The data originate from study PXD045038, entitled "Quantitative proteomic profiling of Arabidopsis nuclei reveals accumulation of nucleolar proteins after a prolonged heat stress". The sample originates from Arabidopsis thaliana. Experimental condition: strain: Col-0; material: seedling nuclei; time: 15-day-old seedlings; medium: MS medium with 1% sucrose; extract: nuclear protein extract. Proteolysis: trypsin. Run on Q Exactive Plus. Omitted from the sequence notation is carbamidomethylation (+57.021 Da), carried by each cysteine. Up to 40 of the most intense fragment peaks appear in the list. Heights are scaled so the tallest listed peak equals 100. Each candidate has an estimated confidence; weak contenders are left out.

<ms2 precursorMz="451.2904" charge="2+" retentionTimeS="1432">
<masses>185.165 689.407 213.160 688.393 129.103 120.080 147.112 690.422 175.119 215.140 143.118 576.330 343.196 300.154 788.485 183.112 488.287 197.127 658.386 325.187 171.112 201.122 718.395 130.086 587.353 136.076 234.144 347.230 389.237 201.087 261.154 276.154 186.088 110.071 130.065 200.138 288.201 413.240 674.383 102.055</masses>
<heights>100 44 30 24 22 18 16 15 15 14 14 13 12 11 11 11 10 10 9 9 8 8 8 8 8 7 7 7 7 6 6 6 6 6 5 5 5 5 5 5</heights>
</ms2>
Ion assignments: 147.112 y1 +K, 234.144 y2 +S, 347.230 y3 +I, 576.330 y5 +TQ, 689.407 y6 +L, 788.485 y7 +V, 213.160 b2 +IV, 129.103 y1-H2O, 130.086 y1-NH3, 185.165 a2, 183.112 internal IS-H2O, 197.127 internal LT-H2O, 201.122 internal IS, 215.140 internal LT, 325.187 internal LTQ-H2O, 343.196 internal LTQ
Suggested sequence: IVLTQISK
ID confidence: 0.99
Other contenders: none in contention
Modified residues: none; Chemical formula: C41H76N10O12; Share of listed intensity explained: 60%